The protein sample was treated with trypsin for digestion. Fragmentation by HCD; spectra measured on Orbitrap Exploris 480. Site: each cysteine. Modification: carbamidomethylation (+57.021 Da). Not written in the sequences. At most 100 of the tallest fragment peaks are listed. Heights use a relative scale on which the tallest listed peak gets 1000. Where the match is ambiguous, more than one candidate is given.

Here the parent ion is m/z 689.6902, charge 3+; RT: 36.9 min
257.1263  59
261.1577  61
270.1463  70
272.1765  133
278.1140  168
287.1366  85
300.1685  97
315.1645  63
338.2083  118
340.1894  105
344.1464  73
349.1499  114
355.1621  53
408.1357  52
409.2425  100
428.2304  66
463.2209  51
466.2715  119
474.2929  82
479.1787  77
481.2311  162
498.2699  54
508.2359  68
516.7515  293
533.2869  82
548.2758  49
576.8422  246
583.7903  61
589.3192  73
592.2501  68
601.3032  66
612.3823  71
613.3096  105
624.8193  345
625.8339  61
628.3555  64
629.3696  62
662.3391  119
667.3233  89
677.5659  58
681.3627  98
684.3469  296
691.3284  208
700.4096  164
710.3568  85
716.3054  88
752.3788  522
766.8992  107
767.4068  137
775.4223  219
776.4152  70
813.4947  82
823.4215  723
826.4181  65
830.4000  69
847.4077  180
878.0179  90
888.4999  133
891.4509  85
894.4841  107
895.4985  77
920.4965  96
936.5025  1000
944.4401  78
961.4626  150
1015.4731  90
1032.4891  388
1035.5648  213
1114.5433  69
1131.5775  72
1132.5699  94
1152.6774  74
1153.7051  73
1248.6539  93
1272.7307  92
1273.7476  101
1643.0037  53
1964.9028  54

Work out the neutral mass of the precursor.
2066.049 Da = 3 × (m/z − 1.00728).

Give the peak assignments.
936.50: y8+; 823.42: y7+; 752.38: y6+; 1032.49: b9+; 684.35: b6+; 1035.56: y9+; 847.41: b7+; 278.11: int YN; 961.46: b8+; 272.18: a2+; 349.15: int AYN; 613.31: b5+; 300.17: b2+; 1015.47: b9-NH3+; 667.32: b6-NH3+; 474.29: y4+; 944.44: b8-NH3+; 479.18: int AYDE; 344.15: int DEV; 589.32: y5+; 1114.54: b10-NH3+; 428.23: b3+; 463.22: int LAYD

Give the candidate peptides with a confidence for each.
1. WLQNAAYNAVLAYDEVVK (confidence 99%)
Probably mixed in: GAGAYICGEETALLESLEGK [z=3] - 257.13: b4+; 662.34: y6+; 775.42: y7+; 888.50: y8+